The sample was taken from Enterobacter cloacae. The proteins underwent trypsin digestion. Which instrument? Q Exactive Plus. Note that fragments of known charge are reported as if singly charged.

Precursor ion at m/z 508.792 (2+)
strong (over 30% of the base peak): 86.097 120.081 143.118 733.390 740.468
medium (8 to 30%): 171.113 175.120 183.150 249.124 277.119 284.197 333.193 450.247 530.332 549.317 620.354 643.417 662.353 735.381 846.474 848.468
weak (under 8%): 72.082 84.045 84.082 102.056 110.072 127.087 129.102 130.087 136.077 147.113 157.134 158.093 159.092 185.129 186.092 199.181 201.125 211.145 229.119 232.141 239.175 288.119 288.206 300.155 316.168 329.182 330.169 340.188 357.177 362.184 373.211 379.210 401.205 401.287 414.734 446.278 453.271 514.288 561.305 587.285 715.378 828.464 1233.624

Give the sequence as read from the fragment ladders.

The precursor sits at m/z 508.792 with charge 2+, so the neutral mass is 1015.569 Da.

y series, C-terminal residue first, counted from water plus a proton (19.018):
y1 147.113: +128.095 = K
y2 333.193: +186.080 = W
y3 446.278: +113.085 = L/I
y4 561.305: +115.027 = D
y5 662.353: +101.048 = T
y6 733.390: +71.037 = A
y7 846.474: +113.084 = L/I
From the final y ion to the whole peptide (MH+): 170.10 = a gap consistent with A + V, or G + L/I

Take a proton (1.007) as the start and read the b series from the N-terminus:
b2 171.113: +170.106 = a gap consistent with A + V, or G + L/I
b3 284.197: +113.084 = L/I

Sequence with mass gaps: [gap 170.106]LATDLWK. L is written for L/I.

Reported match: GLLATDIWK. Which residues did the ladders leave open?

GL weighs 170.106, for the gap of 170.106.
The whole peptide comes to 1015.570 Da, against 1015.569 measured.

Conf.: very strong
Fragment ions: 86.097 imm L/I; 143.118 a2; 733.390 y6; 171.113 b2; 333.193 y2; 662.353 y5; 846.474 y7; 284.197 b3; 401.205 internal LATD; 157.134 internal LA-28; 446.278 y3; 147.113 y1; 185.129 internal LA; 715.378 y6-18; 84.082 imm K-17; 159.092 imm W; 229.119 internal DI; 288.119 internal ATD; 129.102 y1-18; 561.305 y4; 414.734 y7-18^2; 330.169 internal TDI; 130.087 y1-17; 201.125 internal DI-28; 316.168 y2-17; 828.464 y7-18